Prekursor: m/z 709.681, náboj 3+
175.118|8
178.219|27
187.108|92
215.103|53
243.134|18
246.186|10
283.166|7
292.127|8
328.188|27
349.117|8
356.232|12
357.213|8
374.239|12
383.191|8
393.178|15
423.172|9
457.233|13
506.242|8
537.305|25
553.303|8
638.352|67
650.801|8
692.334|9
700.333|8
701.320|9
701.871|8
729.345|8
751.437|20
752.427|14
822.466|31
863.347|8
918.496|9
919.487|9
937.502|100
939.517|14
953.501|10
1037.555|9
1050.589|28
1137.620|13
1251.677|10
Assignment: DVLEANSM[+15.9949]NSIDAITYQVK
Confidence in the match: 99%
Alternative assignments: none
Mods: oxidation on M8; Calculated mass: 2126.0202 Da; Explained intensity: 75%; Bonds covered: 14 of 18; Measured neutral mass: 2126.021 Da
Annotation:
y2: 246.186
y3: 374.239
y4: 537.305
y5: 638.352
y6: 751.437
y7: 822.466
y8: 937.502
y9: 1050.589
y10: 1137.620
y11: 1251.677
b2: 215.103
b3: 328.188
b4: 457.233
b7: 729.345
y3-H2O: 356.232
y3-NH3: 357.213
y8-H2O: 919.487
a2: 187.108
int. LE: 243.134
int. NSM[+15.9949]: 349.117
int. TYQ: 393.178

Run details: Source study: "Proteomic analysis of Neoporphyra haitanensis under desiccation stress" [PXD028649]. The sample was sourced from Pyropia haitanensis. Conditions of this sample: material: thalli; treatment: desiccation to 5% relative water content. Proteins were digested with trypsin. Precursors were fragmented using HCD; instrument: Orbitrap Fusion Lumos.